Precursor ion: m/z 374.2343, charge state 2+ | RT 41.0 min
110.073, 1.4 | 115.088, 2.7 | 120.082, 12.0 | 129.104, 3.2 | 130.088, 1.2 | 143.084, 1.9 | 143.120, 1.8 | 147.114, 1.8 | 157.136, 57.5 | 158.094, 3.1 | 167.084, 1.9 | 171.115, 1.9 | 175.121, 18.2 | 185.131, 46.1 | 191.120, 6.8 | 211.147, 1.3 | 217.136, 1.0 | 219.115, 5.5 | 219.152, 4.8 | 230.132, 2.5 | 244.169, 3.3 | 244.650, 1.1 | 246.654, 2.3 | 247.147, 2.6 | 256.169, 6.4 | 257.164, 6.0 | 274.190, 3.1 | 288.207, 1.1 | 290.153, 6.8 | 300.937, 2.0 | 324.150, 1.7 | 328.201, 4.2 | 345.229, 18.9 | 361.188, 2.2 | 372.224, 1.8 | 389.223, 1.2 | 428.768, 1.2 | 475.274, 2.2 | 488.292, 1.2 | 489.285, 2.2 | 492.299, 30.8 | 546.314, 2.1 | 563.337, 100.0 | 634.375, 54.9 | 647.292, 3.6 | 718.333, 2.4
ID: LAAFAVR
Chance of being right: 99%
Close rivals: none close
Modifications: none; Chemical formula: C35H58N10O8; Precursor mass error: +13.5 ppm; Share of listed intensity explained: 90%; Bond coverage: 6 of 6; Neutral mass: 746.454 Da
Peak assignments: 115.09 -> AA-28 internal | 120.08 -> Imm-F | 143.08 -> AA internal | 143.12 -> AV-28 internal | 157.14 -> a2 | 158.09 -> y1-17 | 171.12 -> AV internal | 175.12 -> y1 | 185.13 -> b2 | 191.12 -> AF-28 internal | 219.12 -> AF internal | 246.65 -> y4(2+) | 256.17 -> b3 | 257.16 -> y2-17 | 274.19 -> y2 | 290.15 -> AAF internal | 328.20 -> y3-17 | 345.23 -> y3 | 389.22 -> AFAV internal | 475.27 -> y4-17 | 492.30 -> y4 | 546.31 -> y5-17 | 563.34 -> y5 | 634.38 -> y6

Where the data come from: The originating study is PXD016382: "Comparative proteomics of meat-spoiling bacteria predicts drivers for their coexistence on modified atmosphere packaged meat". Experimental condition: material: bacterial cells; medium: meat simulation medium; time: exponential growth phase. The enzyme used for digestion was trypsin. Instrument used: Q Exactive HF-X. Fragmentation used: HCD.